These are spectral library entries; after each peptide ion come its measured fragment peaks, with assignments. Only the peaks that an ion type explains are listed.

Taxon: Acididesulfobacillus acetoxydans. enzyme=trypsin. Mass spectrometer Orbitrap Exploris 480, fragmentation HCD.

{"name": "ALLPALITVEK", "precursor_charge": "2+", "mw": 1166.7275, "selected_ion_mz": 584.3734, "data": [[129.103,16,"y1-18"],[141.103,7,"int(PA-28)"],[147.114,6,"y1"],[157.134,37,"a2"],[169.098,12,"int(PA)"],[173.130,5,"int(TV-28)"],[185.129,70,"b2"],[201.124,9,"int(TV)"],[211.146,4,"int(LP)"],[229.121,5,"int(VE)"],[276.158,4,"y2"],[282.182,12,"int(LPA)"],[298.214,7,"b3"],[312.157,6,"int(TVE-18)"],[330.169,6,"int(TVE)"],[367.273,5,"a4"],[395.267,8,"b4"],[435.771,74,"y8^2"],[476.274,15,"y4"],[492.314,5,"y9^2"],[496.317,7,"int(PALIT)"],[589.358,13,"y5"],[595.389,5,"int(PALITV)"],[702.444,23,"y6"],[773.482,22,"y7"],[870.535,100,"y8"],[983.617,10,"y9"]]}
Match probability: 0.99

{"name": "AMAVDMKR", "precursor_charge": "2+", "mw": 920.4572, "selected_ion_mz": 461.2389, "data": [[104.053,6,"imm M"],[143.119,8,"int(AV-28)"],[171.114,3,"int(AV)"],[175.091,53,"a2"],[175.119,11,"y1"],[203.086,36,"b2"],[274.124,14,"b3"],[286.142,3,"int(AVD)"],[286.189,1,"y2-17"],[303.215,2,"y2"],[324.680,7,"y5^2"],[360.199,17,"y6^2"],[417.231,1,"y3-17"],[425.720,13,"y7^2"],[434.257,18,"y3"],[532.256,2,"y4-17"],[549.284,41,"y4"],[631.328,1,"y5-17"],[648.354,38,"y5"],[701.377,2,"y6-18"],[702.366,4,"y6-17"],[719.391,100,"y6"],[850.432,5,"y7"]]}
Match probability: 0.99